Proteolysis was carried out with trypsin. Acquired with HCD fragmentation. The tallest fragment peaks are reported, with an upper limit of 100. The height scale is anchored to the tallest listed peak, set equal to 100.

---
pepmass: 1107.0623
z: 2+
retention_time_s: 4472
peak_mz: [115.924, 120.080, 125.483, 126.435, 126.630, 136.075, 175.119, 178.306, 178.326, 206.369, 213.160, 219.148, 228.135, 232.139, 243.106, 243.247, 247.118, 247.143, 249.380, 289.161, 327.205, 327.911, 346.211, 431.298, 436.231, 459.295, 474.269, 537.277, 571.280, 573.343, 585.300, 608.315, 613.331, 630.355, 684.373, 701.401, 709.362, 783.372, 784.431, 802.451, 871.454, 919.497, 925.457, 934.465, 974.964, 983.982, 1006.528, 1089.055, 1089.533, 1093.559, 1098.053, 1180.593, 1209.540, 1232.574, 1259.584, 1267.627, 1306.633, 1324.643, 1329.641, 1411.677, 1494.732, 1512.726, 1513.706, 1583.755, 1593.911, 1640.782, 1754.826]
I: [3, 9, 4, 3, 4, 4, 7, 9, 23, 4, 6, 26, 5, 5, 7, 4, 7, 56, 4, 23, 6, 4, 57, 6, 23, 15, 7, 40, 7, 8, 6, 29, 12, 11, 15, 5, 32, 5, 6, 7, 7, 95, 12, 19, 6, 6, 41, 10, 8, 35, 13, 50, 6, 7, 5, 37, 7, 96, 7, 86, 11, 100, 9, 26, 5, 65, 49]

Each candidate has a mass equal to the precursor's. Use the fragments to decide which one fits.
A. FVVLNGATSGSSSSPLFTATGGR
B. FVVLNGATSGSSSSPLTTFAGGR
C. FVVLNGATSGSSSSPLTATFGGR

FVVLNGATSGSSSSPLTATFGGR, candidate C. The b and y ions that match come to 24 for A, 25 for B and 27 for C.

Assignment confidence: 0.99
Identified fragments:
imm(F)	120.08
y_1	175.12
internal-VL	213.16
a_2	219.15
internal-LN	228.14
y_2	232.14
internal-NGA	243.11
b_2	247.14
y_3	289.16
internal-VLN	327.21
b_3	346.21
a_4	431.30
y_4	436.23
b_4	459.30
y_5	537.28
b_5	573.34
y_6	608.32
b_6-NH3	613.33
b_6	630.36
b_7-NH3	684.37
b_7	701.40
y_7	709.36
y_17-H2O 2+	783.37
b_8-H2O	784.43
b_8	802.45
y_9	919.50
y_20-H2O 2+	925.46
y_20 2+	934.47
y_21 2+	983.98
y_10	1006.53
y_11	1093.56
prec-H2O 2+	1098.05
y_12	1180.59
y_13	1267.63
y_14-H2O	1306.63
y_14	1324.64
y_15	1411.68
y_16	1512.73
y_17	1583.76
y_18	1640.78
y_19	1754.83